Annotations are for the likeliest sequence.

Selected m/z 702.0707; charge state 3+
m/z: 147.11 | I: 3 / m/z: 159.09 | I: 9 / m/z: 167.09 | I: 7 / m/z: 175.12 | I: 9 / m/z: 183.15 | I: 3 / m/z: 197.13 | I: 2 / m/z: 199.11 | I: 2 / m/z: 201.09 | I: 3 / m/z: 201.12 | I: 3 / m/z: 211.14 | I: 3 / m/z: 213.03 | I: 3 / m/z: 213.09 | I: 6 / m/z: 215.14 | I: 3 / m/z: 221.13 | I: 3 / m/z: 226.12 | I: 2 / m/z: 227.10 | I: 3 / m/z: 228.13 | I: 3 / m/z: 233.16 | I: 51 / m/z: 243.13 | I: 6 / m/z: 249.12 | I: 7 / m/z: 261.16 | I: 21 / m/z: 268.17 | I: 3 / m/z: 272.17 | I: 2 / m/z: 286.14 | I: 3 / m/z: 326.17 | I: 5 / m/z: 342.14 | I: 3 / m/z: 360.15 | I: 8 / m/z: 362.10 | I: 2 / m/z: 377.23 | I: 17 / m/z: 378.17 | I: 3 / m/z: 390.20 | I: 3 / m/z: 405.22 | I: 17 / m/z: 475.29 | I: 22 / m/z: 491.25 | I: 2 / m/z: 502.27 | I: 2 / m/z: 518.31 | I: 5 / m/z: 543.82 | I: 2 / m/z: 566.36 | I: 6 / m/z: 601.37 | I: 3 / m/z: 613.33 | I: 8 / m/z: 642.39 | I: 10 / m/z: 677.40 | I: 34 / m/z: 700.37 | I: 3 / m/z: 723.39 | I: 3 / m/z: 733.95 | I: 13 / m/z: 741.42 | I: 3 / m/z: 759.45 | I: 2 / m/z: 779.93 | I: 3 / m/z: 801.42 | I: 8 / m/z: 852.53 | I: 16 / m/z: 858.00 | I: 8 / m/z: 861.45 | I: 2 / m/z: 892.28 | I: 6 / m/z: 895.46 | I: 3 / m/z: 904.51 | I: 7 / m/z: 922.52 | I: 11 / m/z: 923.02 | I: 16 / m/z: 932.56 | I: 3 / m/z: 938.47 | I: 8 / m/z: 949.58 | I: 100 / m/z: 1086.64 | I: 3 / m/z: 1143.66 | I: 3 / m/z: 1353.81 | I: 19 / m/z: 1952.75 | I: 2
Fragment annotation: 949.58 [y9], 233.16 [a2], 677.40 [y13²⁺], 475.29 [y9²⁺], 261.16 [b2], 1353.81 [y13], 405.22 [int(PLGH)], 852.53 [y8], 923.02 [y17²⁺ iso1], 733.95 [y14²⁺], 922.52 [y17²⁺], 642.39 [y6], 175.12 [y1], 858.00 [y16²⁺], 360.15 [int(ETF-H2O)], 249.12 [int(TF)], 243.13 [int(LE)], 932.56 [y9-NH3], 183.15 [int(LP-CO)], 215.14 [int(LE-CO)], 1143.66 [y11], 378.17 [int(ETF)], 390.20 [b3], 1086.64 [y10], 211.14 [int(LP)], 268.17 [int(PLG)], 201.12 [int(SL)], 221.13 [int(TF-CO)], 491.25 [b4], 502.27 [int(PLGHP)], 543.82 [y10²⁺]
Putative peptide: FLETFLPLGHPPLPGSLLR [very strong]
Modified residues: none
Formula: C102H158N24O24
Explained intensity: 73%
Backbone bonds with an ion: 11 of 18
Protein's organism: Rattus norvegicus
Neutral mass: 2103.190 Da
Order not fixed by the main ion series: F1-L2, P7-L8, P12-L13, P14-L18

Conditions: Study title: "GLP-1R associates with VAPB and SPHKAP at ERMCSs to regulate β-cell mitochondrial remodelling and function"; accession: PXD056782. organism=Rattus norvegicus. Conditions of this sample: material: beta cell line (insulinoma cells); extract: anti-FLAG co-immunoprecipitate, on-bead tryptic digest. enzyme=trypsin. Tandem mass spectra were obtained on Q Exactive by means of HCD fragmentation.